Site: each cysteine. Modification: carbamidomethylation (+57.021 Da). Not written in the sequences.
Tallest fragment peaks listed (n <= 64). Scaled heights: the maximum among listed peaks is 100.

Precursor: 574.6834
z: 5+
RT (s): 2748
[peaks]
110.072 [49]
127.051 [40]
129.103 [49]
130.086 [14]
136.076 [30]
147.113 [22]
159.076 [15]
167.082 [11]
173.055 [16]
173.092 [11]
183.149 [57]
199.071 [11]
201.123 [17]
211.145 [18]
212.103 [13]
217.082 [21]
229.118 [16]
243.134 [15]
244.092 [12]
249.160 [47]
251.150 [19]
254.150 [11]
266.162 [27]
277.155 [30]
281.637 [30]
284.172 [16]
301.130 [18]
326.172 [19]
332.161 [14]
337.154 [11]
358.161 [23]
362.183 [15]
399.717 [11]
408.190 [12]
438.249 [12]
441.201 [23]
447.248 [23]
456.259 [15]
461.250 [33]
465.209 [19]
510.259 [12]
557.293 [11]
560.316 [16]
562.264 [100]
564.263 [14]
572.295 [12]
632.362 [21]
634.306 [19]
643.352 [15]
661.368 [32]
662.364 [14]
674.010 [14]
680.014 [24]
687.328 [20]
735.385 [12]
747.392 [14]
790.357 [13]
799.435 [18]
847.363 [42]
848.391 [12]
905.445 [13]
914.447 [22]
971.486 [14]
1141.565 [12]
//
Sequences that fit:
#1 GDLGTASETPLDDGASKLDDLHTLYHK, 0.90
Elemental formula: C123H193N33O46 | Monoisotopic mass: 2868.3777 Da | Mass error: +1.0 ppm | Explained intensity: 33% | Source protein: Golgi-associated PDZ and coiled-coil motif-containing protein (GOPC, Q9HD26) | Species: Homo sapiens | Measured neutral mass: 2868.381 Da
Explained peaks:
* 147.113 = y1
* 284.172 = y2
* 560.316 = y4
* 661.368 = y5
* 399.717 = y6^2+
* 456.259 = y7^2+
* 1141.565 = y9
* 735.385 = y12^2+
* 914.447 = y16^2+
* 680.014 = y18^3+
* 173.055 = b2
* 129.103 = y1-18
* 130.086 = y1-17
* 266.162 = y2-18
* 643.352 = y5-18
* 905.445 = y16-18^2+
* 244.092 = int. DGA
* 326.172 = int. PLD
* 441.201 = int. PLDD
* 110.072 = H immonium
* 136.076 = Y immonium

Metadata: Sample from Homo sapiens. The peptide ions were fragmented by HCD.